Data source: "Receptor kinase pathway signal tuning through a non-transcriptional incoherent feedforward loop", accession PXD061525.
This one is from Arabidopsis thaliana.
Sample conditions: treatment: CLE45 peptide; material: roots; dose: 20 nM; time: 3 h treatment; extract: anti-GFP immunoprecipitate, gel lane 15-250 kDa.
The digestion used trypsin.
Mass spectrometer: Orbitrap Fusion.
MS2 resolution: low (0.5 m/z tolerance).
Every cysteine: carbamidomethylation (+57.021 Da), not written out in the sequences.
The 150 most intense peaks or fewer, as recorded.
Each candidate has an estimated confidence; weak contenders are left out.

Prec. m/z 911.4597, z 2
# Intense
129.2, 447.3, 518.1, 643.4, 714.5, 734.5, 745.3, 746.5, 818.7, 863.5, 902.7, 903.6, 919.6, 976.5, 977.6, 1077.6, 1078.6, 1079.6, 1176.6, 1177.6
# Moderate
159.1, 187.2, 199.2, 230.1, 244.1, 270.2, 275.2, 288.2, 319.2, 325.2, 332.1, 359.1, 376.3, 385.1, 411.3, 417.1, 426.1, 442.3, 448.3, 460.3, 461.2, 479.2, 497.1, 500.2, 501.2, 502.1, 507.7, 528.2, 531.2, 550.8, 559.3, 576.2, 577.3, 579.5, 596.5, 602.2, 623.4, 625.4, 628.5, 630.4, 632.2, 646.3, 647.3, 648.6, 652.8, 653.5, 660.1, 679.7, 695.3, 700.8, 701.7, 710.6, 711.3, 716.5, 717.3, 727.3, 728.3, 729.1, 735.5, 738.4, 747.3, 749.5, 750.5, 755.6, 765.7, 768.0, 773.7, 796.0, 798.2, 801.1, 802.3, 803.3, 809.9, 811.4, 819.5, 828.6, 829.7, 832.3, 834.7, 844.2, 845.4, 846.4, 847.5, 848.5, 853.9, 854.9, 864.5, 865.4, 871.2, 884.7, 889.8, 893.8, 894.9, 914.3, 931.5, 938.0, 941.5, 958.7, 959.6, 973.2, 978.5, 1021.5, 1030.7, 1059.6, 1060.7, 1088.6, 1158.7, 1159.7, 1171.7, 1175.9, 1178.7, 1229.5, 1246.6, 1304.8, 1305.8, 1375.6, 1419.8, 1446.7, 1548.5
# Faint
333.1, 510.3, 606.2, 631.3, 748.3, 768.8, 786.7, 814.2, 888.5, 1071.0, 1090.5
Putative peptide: DATDDKVTIESAEATKK
Confidence in the match: 99%
Alternative assignments: n/a
Modified residues: none | Theoretical neutral mass: 1820.9004 Da | Precursor error: +2.5 ppm | Intensity explained: 49% | Cleavages seen: 15 of 16 | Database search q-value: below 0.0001 | Source protein: Cytosolic isocitrate dehydrogenase [NADP] (CICDH, Q9SRZ6) | Residues: 52-68 | Organism: Arabidopsis thaliana
Peak identities:
129.2 y1-H2O+
159.1 a2+
187.2 b2+
270.2 b3-H2O+
275.2 y2+
288.2 b3+
376.3 y3+
385.1 b4-H2O+
447.3 y4+
448.3 y4+ 13C
500.2 b5-H2O+
518.1 b5+
559.3 y5-NH3+
576.2 y5+
577.3 y5+ 13C
630.4 y6-NH3+
646.3 b6+
647.3 y6+
652.8 y12++
710.6 y13++
727.3 b7-H2O+
734.5 y7+
745.3 b7+
746.5 b7+ 13C
768.0 y14++
818.7 y15++
846.4 b8+
847.5 b8+ 13C
853.9 y16++
863.5 y8+
864.5 y8+ 13C
902.7 precursor-H2O++
931.5 a9+
941.5 b9-H2O+
959.6 b9+ or y9-NH3+
976.5 y9+
1059.6 y10-H2O+
1077.6 y10+
1078.6 y10+ 13C
1088.6 b10+
1176.6 y11+
1177.6 y11+ 13C
1229.5 b12-NH3+
1246.6 b12+
1304.8 y12+
1375.6 b13+
1419.8 y13+
1446.7 b14+